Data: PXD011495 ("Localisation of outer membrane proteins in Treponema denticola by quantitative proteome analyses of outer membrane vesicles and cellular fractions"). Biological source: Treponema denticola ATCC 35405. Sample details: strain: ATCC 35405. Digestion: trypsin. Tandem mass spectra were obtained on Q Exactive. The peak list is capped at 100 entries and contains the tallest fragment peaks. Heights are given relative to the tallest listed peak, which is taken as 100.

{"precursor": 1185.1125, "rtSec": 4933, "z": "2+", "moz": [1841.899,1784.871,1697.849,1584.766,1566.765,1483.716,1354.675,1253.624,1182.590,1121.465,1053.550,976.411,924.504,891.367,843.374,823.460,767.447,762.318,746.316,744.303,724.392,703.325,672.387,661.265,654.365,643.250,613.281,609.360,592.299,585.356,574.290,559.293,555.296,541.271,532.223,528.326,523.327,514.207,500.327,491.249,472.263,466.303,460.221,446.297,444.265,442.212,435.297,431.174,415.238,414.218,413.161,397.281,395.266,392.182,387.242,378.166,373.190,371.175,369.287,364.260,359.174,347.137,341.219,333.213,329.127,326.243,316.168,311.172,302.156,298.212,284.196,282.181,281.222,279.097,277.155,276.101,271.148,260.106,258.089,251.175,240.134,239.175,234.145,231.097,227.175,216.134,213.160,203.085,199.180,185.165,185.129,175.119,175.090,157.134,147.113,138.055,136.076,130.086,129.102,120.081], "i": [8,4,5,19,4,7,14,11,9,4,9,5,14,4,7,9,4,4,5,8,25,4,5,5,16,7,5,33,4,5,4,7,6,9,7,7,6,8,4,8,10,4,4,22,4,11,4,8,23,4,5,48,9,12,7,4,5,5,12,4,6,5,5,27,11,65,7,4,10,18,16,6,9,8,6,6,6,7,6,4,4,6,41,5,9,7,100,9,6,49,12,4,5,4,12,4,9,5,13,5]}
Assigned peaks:
- y1, 147.113
- y2, 234.145
- y3, 333.213
- y4, 446.297
- y5, 609.360
- y6, 724.392
- y7, 823.460
- y8, 924.504
- y9, 1053.550
- y10, 1182.590
- y11, 1253.624
- y12, 1354.675
- y13, 1483.716
- y14, 1584.766
- y15, 1697.849
- y16, 1784.871
- y17, 1841.899
- b2, 213.160
- b3, 326.243
- b4, 397.281
- b5, 528.326
- y1-H2O, 129.102
- y1-NH3, 130.086
- y2-H2O, 216.134
- y14-H2O, 1566.765
- b7-H2O, 654.365
- b8-H2O, 767.447
- a2, 185.165
- a4, 369.287
- a5, 500.327
- IA-CO internal, 157.134
- AM-CO internal, 175.090
- IA internal, 185.129
- II-CO internal, 199.180
- AM internal, 203.085
- II internal, 227.175
- TE internal, 231.097
- MGS-H2O internal, 258.089
- AMG internal, 260.106
- MGS internal, 276.101
- YL internal, 277.155
- DY internal, 279.097
- IIA internal, 298.212
- IAM internal, 316.168
- AMGS internal, 347.137
- IAMG internal, 373.190
- VDY internal, 378.166
- DYL internal, 392.182
- ETAE internal, 431.174
- VDYL internal, 491.249
- imm(Y), 136.076
Rank 1: VIIAMGSITETAEETVDYLVSK - high
Modified residues: none
Elemental formula: C104H173N23O37S
Theoretical neutral mass: 2368.2083 Da
Precursor mass error: +0.9 ppm
Bonds covered: 20 of 21
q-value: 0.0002
Source protein: Pyruvate-ferredoxin oxidoreductase (TDE_2198, Q73KL9)
Measured neutral mass: 2368.210 Da
Order not fixed by the main ion series: V1-I2